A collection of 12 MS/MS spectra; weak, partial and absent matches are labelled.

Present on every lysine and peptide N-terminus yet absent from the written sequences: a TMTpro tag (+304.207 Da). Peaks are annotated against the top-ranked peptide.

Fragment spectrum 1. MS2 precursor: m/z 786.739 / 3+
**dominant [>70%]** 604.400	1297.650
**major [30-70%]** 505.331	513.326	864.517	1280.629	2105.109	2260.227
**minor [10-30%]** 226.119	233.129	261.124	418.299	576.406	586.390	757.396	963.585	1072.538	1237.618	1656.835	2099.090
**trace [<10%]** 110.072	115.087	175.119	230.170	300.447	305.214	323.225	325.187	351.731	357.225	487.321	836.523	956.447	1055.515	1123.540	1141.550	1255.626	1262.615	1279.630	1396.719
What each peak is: 175.119 is y1, 418.299 is b1, 505.331 is b2, 604.400 is b3, 864.517 is b5, 963.585 is b6, 357.225 is y3-H3PO4, 513.326 is y4-H3PO4, 757.396 is y6-H3PO4, 1072.538 is y9-H3PO4, 1297.650 is y11-H3PO4, 1396.719 is y12-H3PO4, 1656.835 is y14-H3PO4, 487.321 is b2-H2O, 586.390 is b3-H2O, 576.406 is a3, 836.523 is a5, 226.119 is internal-PQ, 233.129 is internal-PY-CO, 261.124 is internal-PY, 325.187 is internal-VPQ, 305.214 is intact tag
Match: LSVPYVPQVTDEDRLS(+79.97)R - high
PTMs: phosphorylation on S16 | Formula: C94[13C]7H166N25[15N]2O35P | Explained intensity: 66% | Measured neutral mass: 2357.195 Da | Order not fixed by the main ion series: P4-Y5, P7-S16

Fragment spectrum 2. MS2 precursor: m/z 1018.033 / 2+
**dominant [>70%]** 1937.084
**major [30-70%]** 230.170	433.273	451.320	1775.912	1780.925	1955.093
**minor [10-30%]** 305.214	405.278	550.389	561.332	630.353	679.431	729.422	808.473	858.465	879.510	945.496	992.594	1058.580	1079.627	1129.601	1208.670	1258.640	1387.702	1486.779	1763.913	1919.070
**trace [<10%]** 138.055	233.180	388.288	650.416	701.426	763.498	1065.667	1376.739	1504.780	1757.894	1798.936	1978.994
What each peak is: 451.320 is y1, 550.389 is y2, 679.431 is y3, 808.473 is y4, 879.510 is y5, 992.594 is y6, 1079.627 is y7, 1208.670 is y8, 433.273 is b1, 561.332 is b2, 630.353 is b3-H3PO4, 729.422 is b4-H3PO4, 858.465 is b5-H3PO4, 945.496 is b6-H3PO4, 1058.580 is b7-H3PO4, 1387.702 is b10-H3PO4, 1486.779 is b11-H3PO4, 405.278 is a1, 305.214 is intact tag
Match: QQS(+79.97)VESLAEEVK - high
PTMs: phosphorylation on S3 | Formula: C72[13C]14H146N17[15N]4O32P | Explained intensity: 50% | Measured neutral mass: 2034.051 Da | Order not fixed by the main ion series: S3-V4

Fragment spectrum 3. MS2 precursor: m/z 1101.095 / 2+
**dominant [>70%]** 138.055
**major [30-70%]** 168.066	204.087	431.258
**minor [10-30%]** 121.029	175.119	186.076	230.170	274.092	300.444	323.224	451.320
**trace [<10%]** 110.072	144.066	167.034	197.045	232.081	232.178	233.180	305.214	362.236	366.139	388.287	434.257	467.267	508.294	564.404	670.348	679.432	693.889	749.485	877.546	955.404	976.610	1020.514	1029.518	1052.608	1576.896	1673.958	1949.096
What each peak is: 451.320 is y1, 564.404 is y2, 749.485 is y4, 877.546 is y5, 976.610 is y6, 362.236 is b1, 431.258 is b2-H3PO4, 305.214 is intact tag
Match: GS(+79.97)PPTSSNIVQGQIK - fairly high
PTMs: phosphorylation on S2 | Formula: C80[13C]14H160N21[15N]4O32P | Explained intensity: 21% | Measured neutral mass: 2200.175 Da | Order not fixed by the main ion series: S2-I9, G12-Q13

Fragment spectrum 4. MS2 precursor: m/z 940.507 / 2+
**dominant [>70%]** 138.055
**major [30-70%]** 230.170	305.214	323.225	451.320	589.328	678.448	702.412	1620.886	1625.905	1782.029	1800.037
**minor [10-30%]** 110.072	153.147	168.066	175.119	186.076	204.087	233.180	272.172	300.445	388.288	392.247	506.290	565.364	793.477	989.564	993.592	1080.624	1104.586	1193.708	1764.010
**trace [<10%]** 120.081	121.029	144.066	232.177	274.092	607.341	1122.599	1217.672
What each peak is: 451.320 is y1, 565.364 is y2, 678.448 is y3, 793.477 is y4, 993.592 is y6, 1080.624 is y7, 1193.708 is y8, 392.247 is b1, 506.290 is b2, 589.328 is b3-H3PO4, 702.412 is b4-H3PO4, 989.564 is b7-H3PO4, 1104.586 is b8-H3PO4, 1217.672 is b9-H3PO4, 305.214 is intact tag
Match: SNT(+79.97)ISTVDLNK - high
PTMs: phosphorylation on T3 | Formula: C65[13C]14H137N16[15N]4O29P | Explained intensity: 38% | Measured neutral mass: 1878.999 Da | Order not fixed by the main ion series: T6-V7

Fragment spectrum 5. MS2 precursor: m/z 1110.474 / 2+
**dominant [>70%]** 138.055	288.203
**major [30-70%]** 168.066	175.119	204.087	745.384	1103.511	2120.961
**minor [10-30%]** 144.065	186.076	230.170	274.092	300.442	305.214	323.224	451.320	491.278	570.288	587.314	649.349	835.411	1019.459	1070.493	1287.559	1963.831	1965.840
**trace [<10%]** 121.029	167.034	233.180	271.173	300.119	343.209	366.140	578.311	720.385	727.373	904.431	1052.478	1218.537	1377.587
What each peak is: 175.119 is y1, 288.203 is y2, 587.314 is y5, 745.384 is y7, 1103.511 is y10, 1218.537 is y11, 491.278 is b2, 578.311 is b3, 649.349 is b4, 720.385 is b5, 835.411 is b6, 271.173 is y2-NH3, 570.288 is y5-NH3, 727.373 is y7-H2O, 1287.559 is y12-H3PO4, 904.431 is b7-H3PO4, 1019.459 is b8-H3PO4, 1377.587 is b11-H3PO4, 300.119 is internal-PSD, 305.214 is intact tag
Match: GESAADS(+79.97)DGWDSAPSDLR - high
PTMs: phosphorylation on S7 | Formula: C82[13C]7H136N23[15N]2O39P | Explained intensity: 48% | Measured neutral mass: 2218.933 Da | Order not fixed by the main ion series: G1-E2, G9-D11, S12-A13, P14-D16

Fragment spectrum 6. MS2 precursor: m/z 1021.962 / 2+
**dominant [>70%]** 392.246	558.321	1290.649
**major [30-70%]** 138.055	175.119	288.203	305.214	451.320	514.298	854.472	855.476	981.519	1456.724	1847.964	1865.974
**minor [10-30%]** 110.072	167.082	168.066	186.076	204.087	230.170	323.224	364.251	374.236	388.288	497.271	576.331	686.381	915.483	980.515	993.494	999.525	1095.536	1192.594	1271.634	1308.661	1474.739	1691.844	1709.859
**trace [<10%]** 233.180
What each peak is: 175.119 is y1, 288.203 is y2, 514.298 is y4, 686.381 is y6, 854.472 is y8, 392.246 is b1, 497.271 is y4-NH3, 980.515 is y10-H3PO4, 1095.536 is y11-H3PO4, 1192.594 is y12-H3PO4, 558.321 is b3-H3PO4, 364.251 is a1, 305.214 is intact tag
Match: SPS(+79.97)PPDGS(+79.97)PAATPEIR - high
PTMs: phosphorylation on S3 and phosphorylation on S8 | Formula: C75[13C]7H134N20[15N]2O34P2 | Explained intensity: 41% | Measured neutral mass: 2041.909 Da | Order not fixed by the main ion series: P2-S8, P9-A10, A11-T12, P13-E14

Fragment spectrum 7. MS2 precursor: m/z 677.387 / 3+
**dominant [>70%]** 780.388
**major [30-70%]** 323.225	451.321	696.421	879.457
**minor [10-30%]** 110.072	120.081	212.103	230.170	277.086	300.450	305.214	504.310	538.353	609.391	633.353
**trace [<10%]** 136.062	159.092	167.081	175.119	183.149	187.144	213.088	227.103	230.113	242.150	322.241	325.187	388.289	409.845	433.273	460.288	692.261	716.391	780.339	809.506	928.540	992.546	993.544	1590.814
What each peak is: 451.321 is y1, 538.353 is y2, 609.391 is y3, 696.421 is y4, 809.506 is y5, 433.273 is b2, 504.310 is b3, 633.353 is b4, 780.388 is b5, 879.457 is b6, 992.546 is b7, 716.391 is b5-CH4SO, 928.540 is b7-CH4SO, 212.103 is internal-QT-H2O, 230.113 is internal-QT, 242.150 is internal-LQ, 277.086 is internal-EM(+15.99), 305.214 is intact tag, 993.544 is b7 isotope
Match: GAAEM(+15.99)VLQTISASK - high
PTMs: oxidation on M5 | Formula: C75[13C]14H154N18[15N]4O28S | Explained intensity: 69% | Measured neutral mass: 2029.139 Da | Order not fixed by the main ion series: G1-A2, Q8-T9

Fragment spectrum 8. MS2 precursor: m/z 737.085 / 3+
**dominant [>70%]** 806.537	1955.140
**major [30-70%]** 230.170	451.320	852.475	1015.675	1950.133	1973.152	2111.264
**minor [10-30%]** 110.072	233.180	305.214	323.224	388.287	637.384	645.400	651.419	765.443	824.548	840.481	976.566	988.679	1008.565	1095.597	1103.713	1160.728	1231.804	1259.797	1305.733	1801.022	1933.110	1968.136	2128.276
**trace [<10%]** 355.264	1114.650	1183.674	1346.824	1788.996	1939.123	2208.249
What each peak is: 451.320 is y1, 637.384 is y3, 765.443 is y4, 852.475 is y5, 1008.565 is y7, 1095.597 is y8, 1305.733 is y10, 1114.650 is b4, 806.537 is b2-H3PO4, 1103.713 is b5-H3PO4, 1183.674 is b5-H2O, 1160.728 is b6-H3PO4, 1259.797 is b7-H3PO4, 1346.824 is b8-H3PO4, 305.214 is intact tag
Match: KS(+79.97)PLSGVSQEGK - high
PTMs: phosphorylation on S2 | Formula: C75[13C]21H165N18[15N]6O31P | Explained intensity: 40% | Measured neutral mass: 2208.233 Da | Order not fixed by the main ion series: K1-S2, P3-L4, G6-V7, E10-G11

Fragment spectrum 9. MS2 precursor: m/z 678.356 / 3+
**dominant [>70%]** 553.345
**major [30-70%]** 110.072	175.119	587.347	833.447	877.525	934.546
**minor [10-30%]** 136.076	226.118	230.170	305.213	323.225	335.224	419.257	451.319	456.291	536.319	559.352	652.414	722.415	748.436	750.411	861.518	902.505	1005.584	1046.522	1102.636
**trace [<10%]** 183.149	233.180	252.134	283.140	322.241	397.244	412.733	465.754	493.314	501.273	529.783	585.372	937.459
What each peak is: 175.119 is y1, 456.291 is y4, 553.345 is y5, 652.414 is y6, 877.525 is y8, 934.546 is y9, 1005.584 is y10, 1102.636 is y11, 419.257 is b2, 587.347 is b4, 750.411 is b5, 536.319 is y5-NH3, 833.447 is b6-H3PO4, 559.352 is a4, 722.415 is a5, 226.118 is internal-PQ, 283.140 is internal-GPQ, 136.076 is imm(Y), 305.213 is intact tag
Match: GGPAYT(+79.97)PAGPQVPPLAR - high
PTMs: phosphorylation on T6 | Formula: C83[13C]7H143N22[15N]2O27P | Explained intensity: 66% | Measured neutral mass: 2032.046 Da | Order not fixed by the main ion series: G1-G2, P3-A4, P10-Q11, P14-A16

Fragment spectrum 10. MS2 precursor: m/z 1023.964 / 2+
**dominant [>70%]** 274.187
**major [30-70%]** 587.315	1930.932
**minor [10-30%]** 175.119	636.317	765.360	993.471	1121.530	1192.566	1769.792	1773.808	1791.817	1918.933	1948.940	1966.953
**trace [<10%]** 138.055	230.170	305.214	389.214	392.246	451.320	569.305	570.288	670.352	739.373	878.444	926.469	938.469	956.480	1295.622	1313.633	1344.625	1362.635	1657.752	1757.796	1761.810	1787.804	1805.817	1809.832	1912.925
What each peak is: 175.119 is y1, 274.187 is y2, 389.214 is y3, 587.315 is y5, 392.246 is b1, 636.317 is b3, 765.360 is b4, 878.444 is b5, 993.471 is b6, 1121.530 is b7, 1192.566 is b8, 569.305 is y5-H2O, 570.288 is y5-NH3, 670.352 is y6-H3PO4, 956.480 is y9-H3PO4, 1313.633 is y12-H3PO4, 1362.635 is b10-H3PO4, 305.214 is intact tag
Match: SEDELDQAST(+79.97)PTDVR - high
PTMs: phosphorylation on T10 | Formula: C74[13C]7H133N20[15N]2O37P | Explained intensity: 59% | Measured neutral mass: 2045.913 Da | Order not fixed by the main ion series: E2-D3, S9-T10, P11-T12

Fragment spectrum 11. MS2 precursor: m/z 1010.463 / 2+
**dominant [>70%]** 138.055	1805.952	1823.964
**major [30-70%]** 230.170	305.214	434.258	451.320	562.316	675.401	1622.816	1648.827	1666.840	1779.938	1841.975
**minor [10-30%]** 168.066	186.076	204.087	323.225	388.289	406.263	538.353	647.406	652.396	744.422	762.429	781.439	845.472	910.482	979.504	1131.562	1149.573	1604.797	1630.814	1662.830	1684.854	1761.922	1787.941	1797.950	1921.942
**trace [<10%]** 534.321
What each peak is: 451.320 is y1, 538.353 is y2, 652.396 is y3, 781.439 is y4, 910.482 is y5, 434.258 is b1, 562.316 is b2, 675.401 is b3, 762.429 is b4, 979.504 is y6-H3PO4, 744.422 is b4-H2O, 845.472 is b5-H3PO4, 406.263 is a1, 534.321 is a2, 647.406 is a3, 305.214 is intact tag
Match: EQLST(+79.97)S(+79.97)EENSK - fairly high / EQLS(+79.97)TS(+79.97)EENSK - very low
PTMs: phosphorylation on T5 and phosphorylation on S6 | Formula: C65[13C]14H134N16[15N]4O36P2 | Explained intensity: 32% | Measured neutral mass: 2018.911 Da | Order not fixed by the main ion series: T5-S6

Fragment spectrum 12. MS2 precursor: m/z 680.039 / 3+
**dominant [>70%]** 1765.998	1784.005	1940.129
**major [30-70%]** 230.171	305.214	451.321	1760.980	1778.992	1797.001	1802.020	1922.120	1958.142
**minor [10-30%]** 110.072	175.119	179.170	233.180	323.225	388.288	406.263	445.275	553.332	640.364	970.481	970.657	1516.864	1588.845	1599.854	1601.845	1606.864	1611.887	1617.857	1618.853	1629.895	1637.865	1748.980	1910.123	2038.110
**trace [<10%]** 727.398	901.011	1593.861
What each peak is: 451.321 is y1, 970.657 is y3, 406.263 is b1, 553.332 is b2, 640.364 is b3, 727.398 is b4, 970.481 is b7-H3PO4, 2038.110 is prec, 305.214 is intact tag
Match: TFSSSSS(+79.97)SKK - very low / TFSSS(+79.97)SSSKK - very low / TFSSSS(+79.97)SSKK - very low
Measured neutral mass: 2037.095 Da

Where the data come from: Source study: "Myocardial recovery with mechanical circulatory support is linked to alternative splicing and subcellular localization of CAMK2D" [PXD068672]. The sample was obtained from Homo sapiens. Protease used: trypsin. Instrument: Q Exactive HF-X. Fragment peaks have been charge-reduced to 1+ wherever their charge could be determined.